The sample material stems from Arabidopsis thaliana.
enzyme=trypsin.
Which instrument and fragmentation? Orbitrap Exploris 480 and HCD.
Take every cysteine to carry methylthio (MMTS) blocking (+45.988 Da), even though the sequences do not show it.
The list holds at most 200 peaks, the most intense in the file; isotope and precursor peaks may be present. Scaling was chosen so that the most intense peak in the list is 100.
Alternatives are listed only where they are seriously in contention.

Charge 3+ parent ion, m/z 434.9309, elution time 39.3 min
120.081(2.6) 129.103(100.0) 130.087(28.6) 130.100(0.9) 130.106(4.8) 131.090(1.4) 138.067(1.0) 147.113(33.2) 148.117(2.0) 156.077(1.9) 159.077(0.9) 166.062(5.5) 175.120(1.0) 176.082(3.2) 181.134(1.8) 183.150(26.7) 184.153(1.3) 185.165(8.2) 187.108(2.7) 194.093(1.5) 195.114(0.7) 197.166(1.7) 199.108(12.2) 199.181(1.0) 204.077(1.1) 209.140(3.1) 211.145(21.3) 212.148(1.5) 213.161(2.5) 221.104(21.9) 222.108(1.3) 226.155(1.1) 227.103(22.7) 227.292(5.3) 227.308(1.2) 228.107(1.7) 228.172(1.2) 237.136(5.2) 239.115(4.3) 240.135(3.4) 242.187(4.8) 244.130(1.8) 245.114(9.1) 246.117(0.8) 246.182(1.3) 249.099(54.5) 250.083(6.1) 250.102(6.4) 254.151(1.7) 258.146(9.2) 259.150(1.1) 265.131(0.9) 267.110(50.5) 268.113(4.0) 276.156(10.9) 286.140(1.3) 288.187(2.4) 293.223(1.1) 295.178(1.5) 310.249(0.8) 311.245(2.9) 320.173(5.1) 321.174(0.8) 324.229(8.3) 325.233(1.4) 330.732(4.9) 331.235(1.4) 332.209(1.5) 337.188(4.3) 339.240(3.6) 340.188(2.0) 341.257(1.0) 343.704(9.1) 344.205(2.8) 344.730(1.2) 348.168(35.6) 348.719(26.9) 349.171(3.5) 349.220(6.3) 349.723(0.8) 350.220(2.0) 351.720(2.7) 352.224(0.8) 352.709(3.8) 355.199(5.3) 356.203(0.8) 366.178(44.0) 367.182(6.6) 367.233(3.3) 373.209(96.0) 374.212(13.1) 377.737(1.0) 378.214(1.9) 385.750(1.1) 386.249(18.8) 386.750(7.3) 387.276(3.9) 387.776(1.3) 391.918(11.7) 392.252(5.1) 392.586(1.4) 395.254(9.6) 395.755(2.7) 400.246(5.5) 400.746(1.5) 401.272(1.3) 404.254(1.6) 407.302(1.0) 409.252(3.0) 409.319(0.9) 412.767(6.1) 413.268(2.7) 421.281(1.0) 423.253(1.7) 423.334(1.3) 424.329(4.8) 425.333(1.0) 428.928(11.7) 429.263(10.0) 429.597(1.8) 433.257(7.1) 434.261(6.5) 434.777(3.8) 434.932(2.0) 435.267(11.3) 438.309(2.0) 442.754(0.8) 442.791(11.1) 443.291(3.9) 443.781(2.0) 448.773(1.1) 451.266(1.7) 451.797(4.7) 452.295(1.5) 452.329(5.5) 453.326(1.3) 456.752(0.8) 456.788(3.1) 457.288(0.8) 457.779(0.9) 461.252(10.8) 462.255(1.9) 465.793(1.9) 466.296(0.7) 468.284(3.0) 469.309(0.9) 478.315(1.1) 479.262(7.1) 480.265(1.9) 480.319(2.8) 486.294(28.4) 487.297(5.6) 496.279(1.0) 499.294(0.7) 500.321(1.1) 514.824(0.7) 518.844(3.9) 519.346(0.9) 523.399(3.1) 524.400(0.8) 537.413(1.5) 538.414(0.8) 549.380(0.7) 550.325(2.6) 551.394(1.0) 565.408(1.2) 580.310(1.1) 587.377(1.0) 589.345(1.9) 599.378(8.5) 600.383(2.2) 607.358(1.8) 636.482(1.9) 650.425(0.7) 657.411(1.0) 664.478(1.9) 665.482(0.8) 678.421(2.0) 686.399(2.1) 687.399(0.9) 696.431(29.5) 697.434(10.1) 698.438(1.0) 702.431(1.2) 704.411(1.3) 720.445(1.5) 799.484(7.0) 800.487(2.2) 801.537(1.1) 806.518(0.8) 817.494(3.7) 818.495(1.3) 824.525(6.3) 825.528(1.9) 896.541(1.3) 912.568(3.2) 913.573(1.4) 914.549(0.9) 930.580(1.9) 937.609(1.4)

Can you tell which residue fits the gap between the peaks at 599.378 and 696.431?
The interval measures 97.053 and matches proline (P), residue mass 97.053.

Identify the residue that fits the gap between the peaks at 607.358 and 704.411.
The gap equals 97.053 and corresponds to proline (P), which has a residue mass of 97.053.

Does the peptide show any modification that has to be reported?
No, none.

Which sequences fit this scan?
EHVIKPIIPEK (very strong, 99%)

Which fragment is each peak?
129.103 y1-H2O
130.087 y1-NH3
130.106 y1-H2O 13C
131.090 y1-NH3 13C
147.113 y1
148.117 y1 13C
183.150 internal-PI-CO
184.153 internal-PI-CO 13C
185.165 internal-VI-CO
187.108 y3²⁺
199.108 internal-PE-CO
209.140 internal-HV-CO
211.145 internal-PI
212.148 internal-PI 13C
213.161 internal-VI
226.155 internal-KP
227.103 internal-PE
228.107 internal-PE 13C
237.136 internal-HV
239.115 a2
240.135 b4²⁺
242.187 internal-IK
249.099 b2-H2O
250.102 b2-H2O 13C
258.146 y2-H2O
259.150 y2-H2O 13C
267.110 b2
268.113 b2 13C
276.156 y2
295.178 b5-H2O²⁺
324.229 internal-PII
325.233 internal-PII 13C
339.240 internal-IKP
340.188 internal-IPE
341.257 internal-VIK
343.704 b6-H2O²⁺
344.205 b6-H2O²⁺ 13C
348.168 b3-H2O
348.719 y6²⁺
349.171 b3-H2O 13C
349.220 y6²⁺ 13C
349.723 y6²⁺ 13C2
350.220 internal-HVI
352.709 b6²⁺
355.199 y3-H2O
356.203 y3-H2O 13C
366.178 b3
367.182 b3 13C
373.209 y3
374.212 y3 13C
391.918 y10³⁺
392.252 y10³⁺ 13C
392.586 y10³⁺ 13C2
400.246 b7-H2O²⁺
400.746 b7-H2O²⁺ 13C
404.254 y7-NH3²⁺
409.252 b7²⁺
412.767 y7²⁺
413.268 y7²⁺ 13C
421.281 internal-PIIP
428.928 prec-H2O³⁺
429.263 prec-H2O³⁺ 13C
429.597 prec-H2O³⁺ 13C2
434.932 prec³⁺
438.309 internal-VIKP
451.266 a4
456.788 b8-H2O²⁺
457.288 b8-H2O²⁺ 13C
461.252 b4-H2O
462.255 b4-H2O 13C
465.793 b8²⁺
466.296 b8²⁺ 13C
468.284 y4-H2O
469.309 y8²⁺
478.315 internal-HVIK
479.262 b4
480.265 b4 13C
486.294 y4
487.297 y4 13C
518.844 y9²⁺
519.346 y9²⁺ 13C
550.325 internal-PIIPE
587.377 y10²⁺
589.345 b5-H2O
599.378 y5
600.383 y5 13C
607.358 b5
678.421 y6-H2O
686.399 b6-H2O
687.399 b6-H2O 13C
696.431 y6
697.434 y6 13C
698.438 y6 13C2
704.411 b6
799.484 b7-H2O
800.487 b7-H2O 13C
806.518 y7-H2O
817.494 b7
818.495 b7 13C
824.525 y7
825.528 y7 13C
912.568 b8-H2O
913.573 b8-H2O 13C
930.580 b8
937.609 y8